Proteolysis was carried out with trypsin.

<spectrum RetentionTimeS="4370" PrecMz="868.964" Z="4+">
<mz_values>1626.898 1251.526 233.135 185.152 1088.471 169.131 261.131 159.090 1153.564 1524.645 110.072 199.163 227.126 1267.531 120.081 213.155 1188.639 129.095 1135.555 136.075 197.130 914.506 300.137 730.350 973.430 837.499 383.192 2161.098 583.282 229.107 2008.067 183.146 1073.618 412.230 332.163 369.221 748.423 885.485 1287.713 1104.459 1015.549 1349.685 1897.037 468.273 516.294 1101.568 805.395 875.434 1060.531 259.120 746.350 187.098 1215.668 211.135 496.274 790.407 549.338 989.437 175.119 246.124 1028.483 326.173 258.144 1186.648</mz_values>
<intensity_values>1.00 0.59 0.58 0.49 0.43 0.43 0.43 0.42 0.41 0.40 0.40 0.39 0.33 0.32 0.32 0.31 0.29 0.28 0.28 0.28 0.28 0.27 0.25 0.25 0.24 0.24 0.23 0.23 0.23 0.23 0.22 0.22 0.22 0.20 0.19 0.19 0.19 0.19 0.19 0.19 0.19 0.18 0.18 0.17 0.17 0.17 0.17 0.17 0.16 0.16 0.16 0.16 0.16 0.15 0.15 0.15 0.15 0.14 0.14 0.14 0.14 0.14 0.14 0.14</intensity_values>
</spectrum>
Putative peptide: M[Oxidation]LAQLIEHNSPVVQGNVPEIVDHVIQALHQK, probable
Modified residues: oxidation on M1 | Chemical formula: C153H250N44O46S | Theoretical neutral mass: 3471.8297 Da | Intensity explained: 31% | Bonds covered: 10 of 30 | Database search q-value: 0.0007 | Neutral mass: 3471.827 Da | Order not shown by the fragments: M1-A3, Q4-S10, P11-V12, V13-Q14, G15-V17, P18-I20, H23-V24, I25-L28, H29-K31
Annotation:
  110.07 immonium H
  197.13 b2-CH4SO+
  233.14 a2+
  258.14 y2-NH3+
  326.17 int. VPE
  332.16 b3+
  412.23 y3+
  837.50 y7+
  1073.62 y9+
  1135.56 b10-H2O+
  1153.56 b10+
  1188.64 y10+
  1287.71 y11+
  1349.69 b12+
  1626.90 y14+
  1897.04 y17+
  2008.07 y18-NH3+